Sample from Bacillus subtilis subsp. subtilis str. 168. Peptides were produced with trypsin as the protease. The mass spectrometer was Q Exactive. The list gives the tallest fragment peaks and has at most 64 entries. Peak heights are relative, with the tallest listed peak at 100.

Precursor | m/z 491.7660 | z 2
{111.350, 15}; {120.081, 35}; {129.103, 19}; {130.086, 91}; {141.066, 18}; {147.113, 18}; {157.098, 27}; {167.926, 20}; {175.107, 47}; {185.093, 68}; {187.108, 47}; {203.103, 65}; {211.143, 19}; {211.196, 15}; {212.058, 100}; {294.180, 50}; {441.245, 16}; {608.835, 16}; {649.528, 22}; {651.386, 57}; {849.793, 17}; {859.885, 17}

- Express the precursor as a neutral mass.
  (m/z − 1.00728) × 2 = 981.517 Da.

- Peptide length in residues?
  It has 8 residues.

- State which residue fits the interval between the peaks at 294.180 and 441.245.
  Gap: 147.065 | Match: phenylalanine (F) | Residue mass: 147.068

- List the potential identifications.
  - TTEPLFFK (confidence 0.99)

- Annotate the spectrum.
  120.081 Imm-F; 129.103 y1-H2O; 130.086 y1-NH3; 147.113 y1; 175.107 a2; 185.093 b2-H2O; 203.103 b2; 211.143 int PL; 294.180 y2; 441.245 y3; 651.386 y5

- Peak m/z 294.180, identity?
  It is y2 at m/z 294.180: the last 2 residues (FK), charge 1+.